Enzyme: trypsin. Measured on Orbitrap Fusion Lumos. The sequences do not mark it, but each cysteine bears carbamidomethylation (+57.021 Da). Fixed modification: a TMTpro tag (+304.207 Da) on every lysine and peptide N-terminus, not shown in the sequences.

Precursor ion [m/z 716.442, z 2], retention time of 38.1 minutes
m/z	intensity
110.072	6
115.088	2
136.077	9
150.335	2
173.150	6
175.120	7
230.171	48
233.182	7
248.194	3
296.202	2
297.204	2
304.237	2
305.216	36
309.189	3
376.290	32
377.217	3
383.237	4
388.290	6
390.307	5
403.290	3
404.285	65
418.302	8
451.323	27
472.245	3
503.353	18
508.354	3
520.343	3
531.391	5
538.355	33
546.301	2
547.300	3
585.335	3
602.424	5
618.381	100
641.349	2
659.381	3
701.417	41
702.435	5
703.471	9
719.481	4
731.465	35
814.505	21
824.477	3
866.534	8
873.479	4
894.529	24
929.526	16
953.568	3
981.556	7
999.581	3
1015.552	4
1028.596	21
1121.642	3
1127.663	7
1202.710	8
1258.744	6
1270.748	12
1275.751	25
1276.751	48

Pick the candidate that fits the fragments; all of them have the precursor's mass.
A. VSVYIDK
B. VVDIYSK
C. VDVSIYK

Choice B, VVDIYSK.

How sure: 99%
Peak assignments: 136.077 (Y immonium), 305.216 (intact tag), 376.290 (a1), 404.285 (b1), 451.323 (y1), 503.353 (b2), 520.343 (y2-H2O), 538.355 (y2), 618.381 (b3), 701.417 (y3), 703.471 (a4), 731.465 (b4), 814.505 (y4), 866.534 (a5), 894.529 (b5), 929.526 (y5), 953.568 (a6), 981.556 (b6), 1028.596 (y6)